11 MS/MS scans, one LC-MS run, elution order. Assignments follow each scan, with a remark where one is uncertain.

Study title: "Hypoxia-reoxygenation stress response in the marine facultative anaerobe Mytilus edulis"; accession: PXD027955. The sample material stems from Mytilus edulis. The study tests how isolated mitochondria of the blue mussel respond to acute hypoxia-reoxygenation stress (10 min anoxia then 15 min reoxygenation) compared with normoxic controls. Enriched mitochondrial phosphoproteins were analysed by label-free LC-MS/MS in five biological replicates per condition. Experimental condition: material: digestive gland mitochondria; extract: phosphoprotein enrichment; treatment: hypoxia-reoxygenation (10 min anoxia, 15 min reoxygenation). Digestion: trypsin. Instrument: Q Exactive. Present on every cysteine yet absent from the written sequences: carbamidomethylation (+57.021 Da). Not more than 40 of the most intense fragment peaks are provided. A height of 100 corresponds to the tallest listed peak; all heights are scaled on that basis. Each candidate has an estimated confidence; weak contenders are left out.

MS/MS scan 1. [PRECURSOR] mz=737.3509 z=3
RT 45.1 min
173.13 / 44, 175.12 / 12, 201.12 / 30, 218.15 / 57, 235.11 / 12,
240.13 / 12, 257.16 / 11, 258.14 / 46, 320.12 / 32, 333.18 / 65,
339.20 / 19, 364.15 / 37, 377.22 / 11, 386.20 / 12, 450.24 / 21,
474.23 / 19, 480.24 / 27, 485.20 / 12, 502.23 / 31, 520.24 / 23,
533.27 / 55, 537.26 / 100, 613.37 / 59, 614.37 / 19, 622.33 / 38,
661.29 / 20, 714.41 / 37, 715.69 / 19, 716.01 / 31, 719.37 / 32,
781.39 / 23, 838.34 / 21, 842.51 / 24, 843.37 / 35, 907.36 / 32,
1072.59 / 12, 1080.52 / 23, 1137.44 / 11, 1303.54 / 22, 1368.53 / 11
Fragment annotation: {"y2-H2O": 257.16, "y2-NH3": 258.14, "int. PLQ": 339.20, "y3-NH3": 386.20, "y5": 613.37, "b5": 661.29, "y6": 714.41, "p-CH4SO^3": 715.69, "p-CH4SO^3 isotope": 716.01, "y7": 842.51, "b7-CH4SO": 843.37, "b7": 907.36, "y9": 1072.59, "b9": 1137.44, "b11-CH4SO": 1303.54}
First choice: IRDEM[Oxidation]MDTETEKTPLQQK at M+1
Certainty: 85%
Next best: another sequence or form (prob. 15%)

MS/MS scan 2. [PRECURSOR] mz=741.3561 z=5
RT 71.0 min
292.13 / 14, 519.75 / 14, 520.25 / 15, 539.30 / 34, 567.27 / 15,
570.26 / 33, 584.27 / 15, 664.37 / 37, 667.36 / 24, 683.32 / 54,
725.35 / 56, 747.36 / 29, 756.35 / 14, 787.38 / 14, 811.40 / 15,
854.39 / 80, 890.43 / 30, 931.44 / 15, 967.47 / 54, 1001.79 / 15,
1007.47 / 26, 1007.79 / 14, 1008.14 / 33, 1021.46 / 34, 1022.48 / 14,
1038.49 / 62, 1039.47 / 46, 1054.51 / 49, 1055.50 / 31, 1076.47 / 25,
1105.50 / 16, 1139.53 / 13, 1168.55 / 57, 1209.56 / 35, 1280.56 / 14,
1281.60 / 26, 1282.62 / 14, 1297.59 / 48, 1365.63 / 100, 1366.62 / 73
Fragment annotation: {"int. YQ": 292.13, "y8^2": 519.75, "y8^2 isotope": 520.25, "y4": 539.30, "int. PDQDK": 584.27, "b6-H2O": 664.37, "y5": 667.36, "y11^2": 683.32, "y12^2": 747.36, "y13^2": 811.40, "y8-NH3": 1021.46, "y8": 1038.49, "y9": 1139.53, "b19^2": 1168.55, "y19-H2O^2": 1209.56, "b21^2": 1281.60, "y20^2": 1282.62, "y11": 1365.63}
First choice: QVINLNPDQDKLNYCTYQKPETPNCQNHIR at M+2
Certainty: 50%
Next best: QVINLNPDQDKLN[Deamidated]YCTYQKPETPNCQNHIR at M+1 (prob. 20%); QVINLN[Deamidated]PDQDKLNYCTYQKPETPNCQNHIR at M+1 (prob. 5%); QVINLNPDQ[Deamidated]DKLNYCTYQKPETPNCQNHIR at M+1 (prob. 5%); another sequence or form (prob. 20%)

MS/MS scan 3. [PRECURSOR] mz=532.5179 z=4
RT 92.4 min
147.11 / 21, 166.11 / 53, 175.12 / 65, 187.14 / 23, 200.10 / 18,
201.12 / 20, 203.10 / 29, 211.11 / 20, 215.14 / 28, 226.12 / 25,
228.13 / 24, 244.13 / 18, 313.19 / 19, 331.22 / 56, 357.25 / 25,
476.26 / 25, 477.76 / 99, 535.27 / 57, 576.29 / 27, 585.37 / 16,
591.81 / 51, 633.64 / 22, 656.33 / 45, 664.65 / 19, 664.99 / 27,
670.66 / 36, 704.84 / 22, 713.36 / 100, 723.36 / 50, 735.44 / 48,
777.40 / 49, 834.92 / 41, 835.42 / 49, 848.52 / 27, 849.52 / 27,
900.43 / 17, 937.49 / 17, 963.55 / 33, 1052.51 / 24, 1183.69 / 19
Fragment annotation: {"y2^2": 166.11, "y1": 175.12, "int. TL-CO": 187.14, "b2-NH3": 211.11, "int. TL": 215.14, "b2": 228.13, "int. DK": 244.13, "y2": 331.22, "y7^2": 477.76, "y8^2": 535.27, "y4-NH3": 576.29, "y9^2": 591.81, "y15^3": 633.64, "y10^2": 656.33, "y11-NH3^2": 704.84, "y11^2": 713.36, "y5-NH3": 723.36, "y12^2": 777.40, "y13^2": 834.92, "y13^2 isotope": 835.42, "y7-NH3": 937.49, "y8-NH3": 1052.51}
First choice: VQTEDKNEIDTLFFDRR at M+1
Certainty: 99%

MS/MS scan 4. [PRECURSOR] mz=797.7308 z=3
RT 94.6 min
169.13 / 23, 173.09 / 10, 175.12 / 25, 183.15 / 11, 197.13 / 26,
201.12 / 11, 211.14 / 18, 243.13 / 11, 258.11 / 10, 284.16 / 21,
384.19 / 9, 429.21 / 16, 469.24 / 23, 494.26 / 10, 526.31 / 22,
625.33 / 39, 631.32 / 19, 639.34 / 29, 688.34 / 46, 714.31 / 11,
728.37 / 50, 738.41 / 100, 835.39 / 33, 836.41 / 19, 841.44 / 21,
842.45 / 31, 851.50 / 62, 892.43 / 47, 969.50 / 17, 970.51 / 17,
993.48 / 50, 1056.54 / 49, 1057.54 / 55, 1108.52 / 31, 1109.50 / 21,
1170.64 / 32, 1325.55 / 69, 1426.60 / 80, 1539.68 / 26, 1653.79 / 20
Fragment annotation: {"int. PV-CO": 169.13, "a2": 183.15, "int. PV": 197.13, "y2-NH3": 201.12, "b2": 211.14, "int. PVS": 284.16, "int. PVSGQ": 469.24, "y4": 494.26, "y5": 631.32, "b7": 639.34, "y6": 688.34, "b8": 738.41, "y7": 835.39, "b9": 851.50, "y8": 892.43, "y9": 993.48, "y10": 1108.52, "y12": 1325.55, "y13": 1426.60, "y14": 1539.68}
First choice: IPVSGQGVLITGCDTGFGHEFAK at M+1
Certainty: 99%

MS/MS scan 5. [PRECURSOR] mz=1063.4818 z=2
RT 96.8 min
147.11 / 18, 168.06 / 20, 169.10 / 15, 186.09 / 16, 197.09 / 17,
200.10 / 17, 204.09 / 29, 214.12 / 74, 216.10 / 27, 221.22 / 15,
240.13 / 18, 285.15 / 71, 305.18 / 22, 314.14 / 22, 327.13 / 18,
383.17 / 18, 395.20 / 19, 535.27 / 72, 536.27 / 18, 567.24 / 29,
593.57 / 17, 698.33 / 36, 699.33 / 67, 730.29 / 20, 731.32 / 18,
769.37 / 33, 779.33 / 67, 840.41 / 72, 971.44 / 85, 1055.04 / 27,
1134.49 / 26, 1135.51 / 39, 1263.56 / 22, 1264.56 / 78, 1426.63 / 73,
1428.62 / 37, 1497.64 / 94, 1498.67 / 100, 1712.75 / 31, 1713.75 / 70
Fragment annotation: {"y1": 147.11, "int. NA": 186.09, "b2-NH3": 197.09, "int. AQ": 200.10, "b2": 214.12, "int. QS": 216.10, "b3": 285.15, "y3": 305.18, "int. NAQ": 314.14, "b4-H2O": 395.20, "y5": 535.27, "y6": 698.33, "y7": 769.37, "y8": 840.41, "y9": 971.44, "y10": 1134.49, "y11": 1263.56, "y11 isotope": 1264.56, "y12": 1426.63, "y13": 1497.64, "y15": 1712.75, "y15 isotope": 1713.75}
First choice: VNAQSQAYEYMAAYTESAK at M+1
Certainty: 98%

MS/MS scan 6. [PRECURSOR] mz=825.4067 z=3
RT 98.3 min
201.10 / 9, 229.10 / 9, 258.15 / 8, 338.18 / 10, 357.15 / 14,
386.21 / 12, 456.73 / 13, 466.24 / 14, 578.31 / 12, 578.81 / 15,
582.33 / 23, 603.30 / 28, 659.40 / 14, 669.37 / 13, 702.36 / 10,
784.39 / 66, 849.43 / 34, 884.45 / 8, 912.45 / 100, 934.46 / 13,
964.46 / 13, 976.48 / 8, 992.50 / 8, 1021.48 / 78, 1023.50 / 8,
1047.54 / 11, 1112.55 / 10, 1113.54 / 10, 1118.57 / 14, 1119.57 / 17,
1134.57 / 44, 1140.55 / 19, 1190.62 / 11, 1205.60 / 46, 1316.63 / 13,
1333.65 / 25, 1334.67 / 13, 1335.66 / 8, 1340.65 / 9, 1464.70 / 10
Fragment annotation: {"int. PM-CO": 201.10, "int. PM": 229.10, "b2": 258.15, "y2": 338.18, "b3": 386.21, "b8^2": 456.73, "y3": 466.24, "b5": 582.33, "y4": 603.30, "b6": 669.37, "y5": 702.36, "b7": 784.39, "y6": 849.43, "a8": 884.45, "b8": 912.45, "y7": 964.46, "y8": 1021.48, "a10": 1112.55, "y9": 1134.57, "b10": 1140.55, "y10": 1205.60, "y11-NH3": 1316.63, "y11": 1333.65, "y12": 1464.70}
First choice: TRQPVSDQPMQALGDFVHQYR at M+1
Certainty: 99%

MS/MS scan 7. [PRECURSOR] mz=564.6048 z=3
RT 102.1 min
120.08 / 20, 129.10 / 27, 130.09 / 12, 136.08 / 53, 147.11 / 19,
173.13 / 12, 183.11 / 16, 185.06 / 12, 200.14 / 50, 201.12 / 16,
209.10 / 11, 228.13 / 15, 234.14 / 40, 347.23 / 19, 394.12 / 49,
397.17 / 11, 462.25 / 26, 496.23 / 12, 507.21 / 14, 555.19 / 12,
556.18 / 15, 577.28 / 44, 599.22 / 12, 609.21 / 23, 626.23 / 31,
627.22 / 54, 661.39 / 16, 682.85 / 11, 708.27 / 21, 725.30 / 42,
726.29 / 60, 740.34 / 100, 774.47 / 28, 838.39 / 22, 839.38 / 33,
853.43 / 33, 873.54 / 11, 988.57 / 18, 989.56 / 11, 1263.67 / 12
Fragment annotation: {"y1-H2O": 129.10, "y1-NH3": 130.09, "immonium Y": 136.08, "y1": 147.11, "int. LS-CO": 173.13, "int. LS-H2O": 183.11, "int. LS": 201.12, "int. HA": 209.10, "y2": 234.14, "y3": 347.23, "int. YDD": 394.12, "int. GMHA": 397.17, "y4": 462.25, "int. IYDD": 507.21, "b5": 556.18, "y5": 577.28, "a6": 599.22, "b6-H2O": 609.21, "b6": 627.22, "b7-H2O": 708.27, "b7": 726.29, "y6": 740.34, "b8": 839.38, "y7": 853.43}
First choice: DN[Deamidated]GMHAVIIYDDLSK
Certainty: 95%

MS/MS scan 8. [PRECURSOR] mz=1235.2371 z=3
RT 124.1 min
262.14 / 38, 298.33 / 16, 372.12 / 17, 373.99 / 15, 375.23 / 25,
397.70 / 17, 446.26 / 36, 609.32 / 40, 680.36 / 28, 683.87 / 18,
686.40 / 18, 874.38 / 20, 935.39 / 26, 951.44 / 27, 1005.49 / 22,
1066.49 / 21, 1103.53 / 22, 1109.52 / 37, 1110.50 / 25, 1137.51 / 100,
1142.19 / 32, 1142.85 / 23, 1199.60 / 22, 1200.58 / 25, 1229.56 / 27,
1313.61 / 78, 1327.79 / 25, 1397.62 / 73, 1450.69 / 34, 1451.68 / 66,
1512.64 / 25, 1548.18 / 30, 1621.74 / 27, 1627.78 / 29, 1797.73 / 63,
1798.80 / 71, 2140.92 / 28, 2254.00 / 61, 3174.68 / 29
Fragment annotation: {"y2": 262.14, "y3": 375.23, "y4": 446.26, "y5": 609.32, "y6": 680.36, "b8": 951.44, "a9": 1109.52, "b9": 1137.51, "y11": 1199.60, "p-NH3^3": 1229.56, "b11": 1397.62, "y13": 1451.68, "b28^2": 1548.18}
First choice: YDFRPSGQWPYGNNDAAAEIHDFN[Deamidated]TGVAYAIDK
Certainty: 40%
Next best: YDFRPSGQWPYGNN[Deamidated]DAAAEIHDFNTGVAYAIDK (prob. 20%); YDFRPSGQWPYGN[Deamidated]NDAAAEIHDFNTGVAYAIDK (prob. 15%); YDFRPSGQWPYGNNDAAAEIHDFNTGVAYAIDK at M+1 (prob. 10%); another sequence or form (prob. 15%)

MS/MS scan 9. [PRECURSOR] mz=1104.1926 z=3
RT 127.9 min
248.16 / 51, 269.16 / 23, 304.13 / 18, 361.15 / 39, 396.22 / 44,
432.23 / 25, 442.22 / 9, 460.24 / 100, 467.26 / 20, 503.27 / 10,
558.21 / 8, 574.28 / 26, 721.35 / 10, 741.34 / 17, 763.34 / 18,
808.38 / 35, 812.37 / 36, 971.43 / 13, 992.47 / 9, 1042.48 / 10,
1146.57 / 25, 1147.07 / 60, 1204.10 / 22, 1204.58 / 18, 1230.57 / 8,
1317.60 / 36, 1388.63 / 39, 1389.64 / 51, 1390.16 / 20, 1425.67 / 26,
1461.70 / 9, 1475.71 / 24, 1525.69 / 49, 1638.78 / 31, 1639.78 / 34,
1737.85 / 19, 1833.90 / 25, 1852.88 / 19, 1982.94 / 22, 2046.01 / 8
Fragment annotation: {"y2": 248.16, "int. VGM[Oxidation]": 304.13, "b4": 361.15, "b5-CH4SO": 396.22, "y4-H2O": 442.22, "y4": 460.24, "b6-CH4SO": 467.26, "y5": 574.28, "y6": 721.35, "y14^2": 763.34, "y7": 808.38, "y8": 971.43, "y18^2": 992.47, "y9": 1042.48, "y21^2": 1147.07, "y22^2": 1204.10, "y11": 1230.57, "y12": 1317.60, "y13": 1388.63, "y13 isotope": 1389.64, "y25^2": 1390.16, "b27^2": 1425.67, "y14": 1525.69, "y15": 1638.78, "y15 isotope": 1639.78, "y16": 1737.85, "y17": 1852.88}
First choice: GVGM[Oxidation]VADQENPLVMN[Deamidated]VLHASSTAYSFNPDTK at M+1
Certainty: 45%
Next best: GVGM[Oxidation]VADQENPLVMNVLHASSTAYSFNPDTK at M+2 (prob. 25%); GVGM[Oxidation]VADQEN[Deamidated]PLVMNVLHASSTAYSFNPDTK at M+1 (prob. 15%)

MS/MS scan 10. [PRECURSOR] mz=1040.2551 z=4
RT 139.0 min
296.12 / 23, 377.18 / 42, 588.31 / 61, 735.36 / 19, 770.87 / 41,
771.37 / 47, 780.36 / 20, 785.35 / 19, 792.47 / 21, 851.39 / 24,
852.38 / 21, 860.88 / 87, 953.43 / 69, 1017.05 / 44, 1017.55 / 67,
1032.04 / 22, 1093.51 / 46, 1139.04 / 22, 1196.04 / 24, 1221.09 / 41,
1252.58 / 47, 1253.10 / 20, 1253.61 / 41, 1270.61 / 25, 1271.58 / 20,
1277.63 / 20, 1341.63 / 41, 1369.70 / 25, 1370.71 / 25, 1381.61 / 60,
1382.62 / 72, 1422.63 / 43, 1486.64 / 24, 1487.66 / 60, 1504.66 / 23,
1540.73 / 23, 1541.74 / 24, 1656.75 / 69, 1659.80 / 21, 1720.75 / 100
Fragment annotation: {"b4": 377.18, "y5": 588.31, "b16^2": 770.87, "b16^2 isotope": 771.37, "y15^2": 860.88, "y8": 953.43, "y22^2": 1196.04, "y23^2": 1252.58, "b14": 1341.63, "y13": 1486.64, "y13 isotope": 1487.66, "b16": 1540.73, "b16 isotope": 1541.74, "y15-CH4SO": 1656.75, "y15": 1720.75}
First choice: AAAYALETGDHGLAQAIIDGANISLPHGTLM[Oxidation]DSYDELGNR at M+1
Certainty: 90%

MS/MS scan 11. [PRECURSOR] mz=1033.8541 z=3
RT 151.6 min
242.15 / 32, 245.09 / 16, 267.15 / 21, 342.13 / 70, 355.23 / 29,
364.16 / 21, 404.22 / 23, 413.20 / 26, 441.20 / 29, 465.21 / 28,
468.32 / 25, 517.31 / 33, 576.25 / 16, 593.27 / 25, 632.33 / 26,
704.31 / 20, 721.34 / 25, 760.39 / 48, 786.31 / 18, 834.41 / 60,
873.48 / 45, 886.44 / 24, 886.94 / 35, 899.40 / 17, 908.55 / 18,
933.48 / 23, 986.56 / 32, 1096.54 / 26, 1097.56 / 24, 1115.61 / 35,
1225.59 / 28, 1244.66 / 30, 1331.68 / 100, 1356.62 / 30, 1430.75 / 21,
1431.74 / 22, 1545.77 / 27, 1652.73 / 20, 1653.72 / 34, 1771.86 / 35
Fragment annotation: {"b3": 242.15, "b4": 355.23, "y3": 364.16, "y4": 465.21, "b5": 468.32, "y5-NH3": 576.25, "y5": 593.27, "y6-NH3": 704.31, "y6": 721.34, "y7": 834.41, "b9": 908.55, "y8": 933.48, "y9": 1096.54, "y10": 1225.59, "y11": 1356.62, "y14-H2O": 1652.73, "y14-NH3": 1653.72}
First choice: AGIILVNINPM[Oxidation]YIANEMEYVLQQTGCK at M+1
Certainty: 90%